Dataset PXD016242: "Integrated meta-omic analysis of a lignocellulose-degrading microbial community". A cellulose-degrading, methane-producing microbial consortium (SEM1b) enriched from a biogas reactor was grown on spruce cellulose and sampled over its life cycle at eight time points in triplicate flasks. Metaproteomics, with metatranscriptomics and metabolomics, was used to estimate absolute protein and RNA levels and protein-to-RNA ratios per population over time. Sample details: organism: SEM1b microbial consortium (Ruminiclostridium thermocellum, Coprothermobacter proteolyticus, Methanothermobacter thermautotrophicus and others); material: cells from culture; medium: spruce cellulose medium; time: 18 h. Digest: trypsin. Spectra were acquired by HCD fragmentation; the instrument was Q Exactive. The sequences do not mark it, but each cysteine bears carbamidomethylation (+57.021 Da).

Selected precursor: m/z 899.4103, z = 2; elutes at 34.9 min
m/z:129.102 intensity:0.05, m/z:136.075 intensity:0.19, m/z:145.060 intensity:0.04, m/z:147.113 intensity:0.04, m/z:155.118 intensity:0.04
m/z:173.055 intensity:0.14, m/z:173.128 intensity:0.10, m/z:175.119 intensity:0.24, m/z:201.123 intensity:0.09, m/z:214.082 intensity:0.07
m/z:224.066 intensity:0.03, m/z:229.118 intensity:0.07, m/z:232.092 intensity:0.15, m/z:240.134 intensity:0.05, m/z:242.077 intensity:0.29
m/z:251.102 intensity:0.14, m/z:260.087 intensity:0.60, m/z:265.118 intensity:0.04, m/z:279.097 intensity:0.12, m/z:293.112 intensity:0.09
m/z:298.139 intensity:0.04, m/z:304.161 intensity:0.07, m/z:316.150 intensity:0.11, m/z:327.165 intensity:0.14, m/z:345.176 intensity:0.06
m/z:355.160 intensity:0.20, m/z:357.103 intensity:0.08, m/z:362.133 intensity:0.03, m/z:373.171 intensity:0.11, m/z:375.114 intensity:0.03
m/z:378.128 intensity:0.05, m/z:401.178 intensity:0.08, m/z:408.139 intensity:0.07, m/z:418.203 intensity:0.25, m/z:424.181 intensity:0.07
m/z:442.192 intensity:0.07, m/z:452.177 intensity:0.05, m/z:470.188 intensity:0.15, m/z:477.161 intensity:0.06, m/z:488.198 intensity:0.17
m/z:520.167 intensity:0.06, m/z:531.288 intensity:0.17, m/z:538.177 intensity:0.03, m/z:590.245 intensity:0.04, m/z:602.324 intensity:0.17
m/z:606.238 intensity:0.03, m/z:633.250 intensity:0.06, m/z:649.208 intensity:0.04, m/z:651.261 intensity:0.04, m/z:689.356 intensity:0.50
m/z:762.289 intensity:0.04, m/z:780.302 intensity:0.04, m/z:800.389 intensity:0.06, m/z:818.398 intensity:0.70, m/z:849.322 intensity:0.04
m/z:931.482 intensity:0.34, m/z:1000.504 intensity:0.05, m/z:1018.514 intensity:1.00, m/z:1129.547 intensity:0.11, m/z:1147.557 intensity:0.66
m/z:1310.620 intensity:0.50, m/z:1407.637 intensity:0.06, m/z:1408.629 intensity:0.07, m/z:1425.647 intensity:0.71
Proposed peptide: DGSIDYESIESAINER - confident
Molecular formula: C74H116N20O32
Calculated mass: 1796.8065 Da
Precursor error: -0.2 ppm
Bond coverage: 14 of 15
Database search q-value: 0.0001
Precursor neutral mass: 1796.806 Da
Order taken from the database: D1-G2
Peak identities:
y9 1018.51
y12 1425.65
y7 818.40
y10 1147.56
b3 260.09
y6 689.36
y11 1310.62
y8 931.48
b3-H2O 242.08
y3 418.20
y1 175.12
b4-H2O 355.16
Imm-Y 136.08
y5 602.32
y4 531.29
b5 488.20
b5-H2O 470.19
a3 232.09
b2 173.06
DY-CO internal 251.10
DY internal 279.10
b4 373.17
y10-H2O 1129.55
SID internal 316.15
SI-CO internal 173.13
SI internal 201.12
YE internal 293.11
y3-NH3 401.18
y12-NH3 1408.63
y2 304.16
ID internal 229.12
DYE internal 408.14
y12-H2O 1407.64
y7-H2O 800.39
a4 345.18
b6-H2O 633.25
y9-H2O 1000.50
b8-H2O 849.32
b6 651.26
b7-H2O 762.29
SID-H2O internal 298.14
YE-CO internal 265.12
a2 145.06
b7 780.30